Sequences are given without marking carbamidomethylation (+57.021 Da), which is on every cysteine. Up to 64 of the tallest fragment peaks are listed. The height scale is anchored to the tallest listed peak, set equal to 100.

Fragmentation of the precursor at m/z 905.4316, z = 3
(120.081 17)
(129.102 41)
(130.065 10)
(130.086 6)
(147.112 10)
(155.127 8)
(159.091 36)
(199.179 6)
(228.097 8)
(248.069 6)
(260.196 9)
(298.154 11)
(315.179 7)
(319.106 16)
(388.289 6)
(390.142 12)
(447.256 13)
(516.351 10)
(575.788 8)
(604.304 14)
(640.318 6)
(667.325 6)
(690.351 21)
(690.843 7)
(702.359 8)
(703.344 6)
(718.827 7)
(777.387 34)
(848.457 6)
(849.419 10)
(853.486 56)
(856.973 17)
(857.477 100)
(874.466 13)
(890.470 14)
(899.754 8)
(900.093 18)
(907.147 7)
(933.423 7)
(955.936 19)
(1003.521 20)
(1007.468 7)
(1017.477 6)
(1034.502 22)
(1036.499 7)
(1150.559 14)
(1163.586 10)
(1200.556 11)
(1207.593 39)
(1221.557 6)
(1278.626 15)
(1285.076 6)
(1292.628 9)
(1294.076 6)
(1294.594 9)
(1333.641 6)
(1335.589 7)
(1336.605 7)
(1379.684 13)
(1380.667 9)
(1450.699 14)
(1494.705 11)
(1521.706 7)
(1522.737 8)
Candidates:
#1 KWTGTQFGQWDTAGFENEDQKLK (confidence 99%)
Mods: none; Precursor mass error: -1.6 ppm; Source protein: Lysine-rich nucleolar protein 1 (KNOP1, Q1ED39); Taxon: Homo sapiens; Precursor neutral mass: 2713.273 Da; Order taken from the database: K1-W2, T3-Q6, G8-Q9, N17-D19
Fragment annotation:
129.102,y1-H2O
1207.593,y10
159.091,Imm-W
1034.502,b9
690.351,y12++
1003.521,y8
900.093,prec-NH3+++ isotope
120.081,Imm-F
1278.626,y11
1150.559,y9
604.304,y10++
874.466,y7
1379.684,y12
1494.705,y13
1200.556,y21++
298.154,b2-NH3
516.351,y4
849.419,b7
147.112,y1
260.196,y2
702.359,b6
899.754,prec-NH3+++
575.788,y9++
933.423,y16++
718.827,b12++
315.179,b2
1335.589,b11
1017.477,b9-NH3
388.289,y3
130.086,y1-NH3
1285.076,y22-NH3++

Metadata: Sample species: Homo sapiens. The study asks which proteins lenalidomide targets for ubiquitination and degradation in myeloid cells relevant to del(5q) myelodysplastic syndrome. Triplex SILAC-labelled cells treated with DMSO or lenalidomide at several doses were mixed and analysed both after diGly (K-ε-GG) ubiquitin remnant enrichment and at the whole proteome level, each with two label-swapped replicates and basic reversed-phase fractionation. Experimental condition: extract: whole proteome; method: triplex SILAC (light/medium/heavy), basic reversed-phase fractionation, Q Exactive; silac mix: light lenalidomide 1 uM, medium lenalidomide 10 uM, heavy DMSO; fraction: 09. Protein digestion was performed with trypsin. Fragment ions were generated by HCD.